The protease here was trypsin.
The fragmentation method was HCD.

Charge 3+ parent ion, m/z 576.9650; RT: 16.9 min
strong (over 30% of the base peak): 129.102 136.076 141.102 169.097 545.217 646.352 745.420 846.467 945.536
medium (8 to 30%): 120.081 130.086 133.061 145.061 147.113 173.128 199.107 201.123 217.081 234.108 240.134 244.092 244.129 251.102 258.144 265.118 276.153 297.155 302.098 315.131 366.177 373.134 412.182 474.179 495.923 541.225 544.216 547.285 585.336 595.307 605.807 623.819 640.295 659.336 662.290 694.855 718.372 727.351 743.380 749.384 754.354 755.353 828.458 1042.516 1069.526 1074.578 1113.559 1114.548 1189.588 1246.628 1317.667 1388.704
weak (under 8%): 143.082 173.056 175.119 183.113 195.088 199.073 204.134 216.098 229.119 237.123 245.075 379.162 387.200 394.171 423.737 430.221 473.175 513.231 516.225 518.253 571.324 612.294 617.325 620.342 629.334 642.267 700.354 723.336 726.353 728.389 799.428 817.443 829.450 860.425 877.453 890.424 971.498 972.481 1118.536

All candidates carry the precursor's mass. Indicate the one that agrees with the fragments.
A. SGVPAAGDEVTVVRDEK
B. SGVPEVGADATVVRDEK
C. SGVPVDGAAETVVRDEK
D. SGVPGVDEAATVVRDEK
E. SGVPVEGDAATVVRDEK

Selected: A, SGVPAAGDEVTVVRDEK. Ion matches (b and y): 19 for A, 12 for B, 13 for C, 13 for D and 12 for E.

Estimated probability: 0.99
Peak annotations: y1-H2O at 129.102, y1-NH3 at 130.086, b2 at 145.061, y1 at 147.113, PAA internal at 240.134, AGD internal at 244.092, b3 at 244.129, y2-H2O at 258.144, y2 at 276.153, PAAG internal at 297.155, GDE internal at 302.098, AAGD internal at 315.131, AGDE internal at 373.134, PAAGD internal at 412.182, y7++ at 423.737, y14+++ at 495.923, PAAGDE internal at 541.225, y4 at 547.285, y10++ at 595.307, y11++ at 623.819, y5 at 646.352, y12++ at 659.336, y13++ at 694.855, y6-NH3 at 728.389, y14++ at 743.380, y6 at 745.420, y7-H2O at 828.458, y7 at 846.467, y8 at 945.536, y9 at 1074.578, y11 at 1246.628, y12 at 1317.667, y13 at 1388.704